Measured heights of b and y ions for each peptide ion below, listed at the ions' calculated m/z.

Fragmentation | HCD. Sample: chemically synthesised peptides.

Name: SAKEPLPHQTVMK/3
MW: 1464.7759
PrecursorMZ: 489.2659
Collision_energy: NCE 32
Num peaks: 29
147.113 459 y1
159.076 194 b2
257.137 51 b5²⁺
278.153 285 y2
287.171 163 b3
362.205 20 b7²⁺
372.197 153 y6²⁺
377.222 20 y3
416.214 489 b4
420.723 999 y7²⁺
430.735 51 b8²⁺
477.265 82 y8²⁺
478.269 173 y4
494.764 102 b9²⁺
513.267 245 b5
525.792 398 y9²⁺
545.288 326 b10²⁺
590.313 122 y10²⁺
594.822 143 b11²⁺
606.328 306 y5
626.351 275 b6
654.361 184 y11²⁺
660.342 71 b12²⁺
689.879 20 y12²⁺
723.404 31 b7
743.387 316 y6
840.440 907 y7
860.462 51 b8
1050.576 173 y9

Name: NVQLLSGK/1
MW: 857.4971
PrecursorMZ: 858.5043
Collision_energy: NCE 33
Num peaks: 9
147.113 60 y1
214.119 250 b2
291.166 270 y3
342.177 999 b3
404.250 320 y4
455.261 729 b4
517.334 250 y5
568.345 100 b5
645.393 150 y6

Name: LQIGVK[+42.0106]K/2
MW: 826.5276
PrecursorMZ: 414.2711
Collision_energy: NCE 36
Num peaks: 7
147.113 80 y1
242.150 360 b2
317.218 999 y2
416.287 100 y3
473.308 480 y4
586.392 300 y5
714.451 10 y6

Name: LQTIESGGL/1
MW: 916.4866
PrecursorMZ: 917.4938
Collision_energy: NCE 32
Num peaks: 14
132.102 51 y1
189.123 103 y2
242.150 855 b2
246.145 93 y3
333.177 196 y4
343.198 999 b3
456.282 72 b4
462.219 144 y5
575.304 82 y6
585.324 62 b5
672.356 21 b6
676.351 62 y7
786.399 41 b8
804.410 10 y8

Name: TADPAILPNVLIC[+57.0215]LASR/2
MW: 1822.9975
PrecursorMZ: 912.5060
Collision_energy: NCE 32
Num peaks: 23
173.092 20 b2
175.119 60 y1
262.151 20 y2
288.119 70 b3
333.188 50 y3
385.172 30 b4
446.272 20 y4
456.209 110 b5
569.293 230 b6
571.821 30 y10²⁺
606.303 50 y5
628.363 20 y11²⁺
682.377 120 b7
719.387 40 y6
768.950 40 y14²⁺
832.471 60 y7
1045.582 30 y9
1142.635 999 y10
1255.719 410 y11
1368.803 100 y12
1439.840 20 y13
1536.893 40 y14
1651.920 10 y15

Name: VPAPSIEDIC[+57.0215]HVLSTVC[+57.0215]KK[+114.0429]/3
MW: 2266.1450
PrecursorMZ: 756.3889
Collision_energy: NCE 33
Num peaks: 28
197.128 719 b2
261.156 260 y1
268.166 350 b3
365.218 80 b4
375.202 170 y5²⁺
389.251 579 y2
549.281 310 y3
593.324 140 y9²⁺
610.292 280 b11²⁺
648.350 190 y4
659.827 150 b12²⁺
749.397 200 y5
787.395 80 y12²⁺
809.404 90 b8
836.429 500 y6
851.916 160 y13²⁺
908.458 180 y14²⁺
922.488 80 b9
949.514 739 y7
951.974 300 y15²⁺
1000.501 999 y16²⁺
1036.019 310 y17²⁺
1048.582 280 y8
1082.519 200 b10
1084.546 140 y18²⁺
1185.641 120 y9
1219.578 90 b11
1345.672 110 y10

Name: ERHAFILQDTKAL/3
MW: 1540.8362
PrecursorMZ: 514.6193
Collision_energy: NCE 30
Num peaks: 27
132.102 80 y1
203.139 80 y2
212.109 40 b3²⁺
247.627 120 b4²⁺
286.151 30 b2
321.161 639 b5²⁺
331.234 100 y3
338.187 80 y6²⁺
377.703 629 b6²⁺
394.729 120 y7²⁺
423.210 90 b3
432.282 230 y4
434.245 230 b7²⁺
451.271 20 y8²⁺
494.247 340 b4
498.275 130 b8²⁺
547.309 310 y5
555.788 120 b9²⁺
641.315 999 b5
670.359 110 b11²⁺
675.367 430 y6
705.878 70 b12²⁺
754.399 759 b6
788.451 340 y7
867.484 220 b7
901.535 70 y8
1048.604 40 y9

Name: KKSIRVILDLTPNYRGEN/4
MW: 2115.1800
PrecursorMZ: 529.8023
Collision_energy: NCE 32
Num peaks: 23
129.102 190 b2²⁺
133.061 120 y1
257.197 30 b2
351.897 20 b9³⁺
413.287 40 b7²⁺
423.275 40 b11³⁺
425.196 789 y7²⁺
469.829 70 b8²⁺
475.226 50 y4
475.720 20 y8²⁺
527.343 929 b9²⁺
547.994 10 b14³⁺
583.885 999 b10²⁺
613.414 20 b5
634.408 390 b11²⁺
638.289 190 y5
662.049 20 b17³⁺
752.332 240 y6
825.567 10 b7
849.385 579 y7
938.651 10 b8
1053.678 90 b9
1166.762 20 b10

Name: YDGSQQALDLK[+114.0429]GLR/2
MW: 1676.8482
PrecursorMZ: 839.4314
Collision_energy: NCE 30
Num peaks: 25
175.119 180 y1
279.098 210 b2
288.203 50 y2
336.119 150 b3
345.224 460 y3
423.151 100 b4
551.210 100 b5
587.362 300 y4
628.359 30 y10²⁺
671.875 30 y11²⁺
679.268 90 b6
700.446 440 y5
750.305 80 b7
757.900 30 y13²⁺
815.473 719 y6
863.389 30 b8
928.557 819 y7
978.416 40 b9
999.595 999 y8
1127.653 589 y9
1255.712 130 y10
1333.638 20 b11
1342.744 50 y11
1399.765 40 y12
1514.792 20 y13

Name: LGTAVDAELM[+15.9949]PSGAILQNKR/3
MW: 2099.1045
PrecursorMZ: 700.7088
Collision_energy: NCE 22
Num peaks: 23
171.113 40 b2
272.160 100 b3
343.198 110 b4
442.266 130 b5
542.317 130 y10²⁺
545.315 10 y4
557.293 50 b6
615.835 90 y11²⁺
628.330 20 b7
658.399 20 y5
672.377 130 y12²⁺
736.898 180 y13²⁺
757.373 20 b8
772.417 290 y14²⁺
829.930 999 y15²⁺
870.457 20 b9
879.464 500 y16²⁺
899.542 20 y8
914.983 190 y17²⁺
965.507 60 y18²⁺
994.018 110 y19²⁺
1017.492 20 b10
1083.627 80 y10

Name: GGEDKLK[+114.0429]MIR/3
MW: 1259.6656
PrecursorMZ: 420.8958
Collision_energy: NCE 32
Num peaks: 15
115.050 589 b2
175.119 689 y1
244.093 60 b3
288.203 280 y2
331.194 60 y4²⁺
387.736 70 y5²⁺
419.243 859 y3
451.784 360 y6²⁺
509.297 999 y7²⁺
573.819 350 y8²⁺
600.299 80 b6
602.329 140 y9²⁺
661.381 609 y4
774.465 569 y5
902.560 50 y6

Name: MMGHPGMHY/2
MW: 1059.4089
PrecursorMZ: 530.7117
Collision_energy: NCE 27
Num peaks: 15
182.081 300 y1
263.088 100 b2
319.140 170 y2
371.160 70 y6²⁺
399.671 170 y7²⁺
440.175 130 b8²⁺
457.169 280 b4
465.191 230 y8²⁺
507.202 50 y4
604.255 999 y5
741.314 50 y6
742.283 130 b7
798.335 400 y7
879.342 50 b8
929.376 200 y8

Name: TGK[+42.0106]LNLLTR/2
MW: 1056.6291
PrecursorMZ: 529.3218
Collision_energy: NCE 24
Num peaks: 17
159.076 60 b2
175.119 100 y1
276.167 270 y2
329.182 759 b3
389.251 300 y3
442.266 210 b4
450.287 569 y7²⁺
478.798 170 y8²⁺
502.335 180 y4
556.309 70 b5
616.378 749 y5
669.393 80 b6
729.462 999 y6
782.477 50 b7
883.525 20 b8
899.567 110 y7
956.589 50 y8

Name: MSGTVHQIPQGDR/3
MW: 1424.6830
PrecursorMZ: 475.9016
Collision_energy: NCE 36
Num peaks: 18
175.119 220 y1
219.080 50 b2
286.643 60 y5²⁺
347.167 80 y3
475.226 90 y4
475.744 190 y8²⁺
476.239 90 b9²⁺
525.278 20 y9²⁺
572.279 999 y5
604.313 30 y11²⁺
613.276 30 b6
647.829 70 y12²⁺
685.363 310 y6
741.335 30 b7
813.421 370 y7
950.480 260 y8
951.472 120 b9
1049.549 20 y9